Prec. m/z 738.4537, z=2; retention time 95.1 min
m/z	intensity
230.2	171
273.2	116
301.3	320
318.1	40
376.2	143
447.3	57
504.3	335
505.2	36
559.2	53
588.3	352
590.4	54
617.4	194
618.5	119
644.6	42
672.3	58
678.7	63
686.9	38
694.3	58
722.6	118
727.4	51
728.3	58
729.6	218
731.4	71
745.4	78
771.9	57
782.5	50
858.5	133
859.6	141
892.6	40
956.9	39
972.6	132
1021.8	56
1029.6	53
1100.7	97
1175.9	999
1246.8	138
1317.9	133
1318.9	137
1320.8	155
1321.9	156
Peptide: [TMT6plex]-APGYLQLGAK[TMT6plex]
How sure: secure
Other contenders: n/a
Modified residues: a TMT 6/10/11-plex tag on the N-terminus and a TMT 6/10/11-plex tag on K10
Molecular formula: C63[13C]8H116N14[15N]2O17
Calculated monoisotopic mass: 1474.8913 Da
Bond coverage: 8 of 9
Species: Paratrimastix pyriformis
Observed mass: 1474.893 Da
Labelled peaks: y1 (376.2); y2 (447.3); y3 (504.3); y4 (617.4); y5 (745.4); y6 (858.5); y7 (1021.8); y9 (1175.9); y9^2 (588.3); b1 (301.3); b5 (731.4); b6 (859.6); b7 (972.6); b8 (1029.6); b9 (1100.7); y5-H2O (727.4); y5-NH3 (728.3); a1 (273.2); a4 (590.4); p-H2O^2 (729.6); y3 iso1 (505.2)

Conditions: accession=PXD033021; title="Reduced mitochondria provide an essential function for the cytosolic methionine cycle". Species: Paratrimastix pyriformis. The sample: material: cells; tmt channels: differential centrifugation subcellular fractions (LOPIT). Proteolysis was carried out with trypsin. The peptide ions were fragmented by CID; the mass spectrometer was Orbitrap Fusion. Fragment m/z values are accurate only to about 0.5.